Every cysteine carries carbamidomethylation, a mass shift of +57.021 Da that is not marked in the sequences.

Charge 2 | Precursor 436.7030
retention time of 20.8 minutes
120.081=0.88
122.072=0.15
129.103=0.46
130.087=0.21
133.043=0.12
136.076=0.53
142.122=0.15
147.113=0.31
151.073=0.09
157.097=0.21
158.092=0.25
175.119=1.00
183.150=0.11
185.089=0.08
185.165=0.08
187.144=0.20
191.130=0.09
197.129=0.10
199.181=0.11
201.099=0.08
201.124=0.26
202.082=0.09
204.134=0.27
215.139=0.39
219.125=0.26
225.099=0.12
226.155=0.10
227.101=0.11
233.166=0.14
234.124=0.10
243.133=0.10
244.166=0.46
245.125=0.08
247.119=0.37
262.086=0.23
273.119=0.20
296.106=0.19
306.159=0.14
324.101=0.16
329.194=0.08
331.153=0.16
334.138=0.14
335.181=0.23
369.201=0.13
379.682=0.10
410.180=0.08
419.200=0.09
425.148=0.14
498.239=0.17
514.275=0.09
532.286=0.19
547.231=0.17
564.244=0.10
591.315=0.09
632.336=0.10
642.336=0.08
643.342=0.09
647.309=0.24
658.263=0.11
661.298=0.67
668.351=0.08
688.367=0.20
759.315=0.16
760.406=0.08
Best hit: ITCYMGK [0.99]
Formula: C37H61N9O11S2; Theoretical neutral mass: 871.3932 Da; Cleavages seen: 5 of 6; Precursor neutral mass: 871.391 Da; Residues whose order the peaks leave open: Y4-M5
Peak identities:
129.103  y1-H2O
130.087  y1-NH3
133.043  C(cam) immonium
136.076  Y immonium
147.113  y1
187.144  a2
197.129  b2-H2O
204.134  y2
215.139  b2
425.148  internal TCY
498.239  y4
658.263  y5
759.315  y6

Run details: Biological source: Mus musculus. The sample: material: prostate; treatment: untreated; time: 8 weeks. Protease for the digest: trypsin. The measurements used Q Exactive as the mass spectrometer and HCD for fragmentation.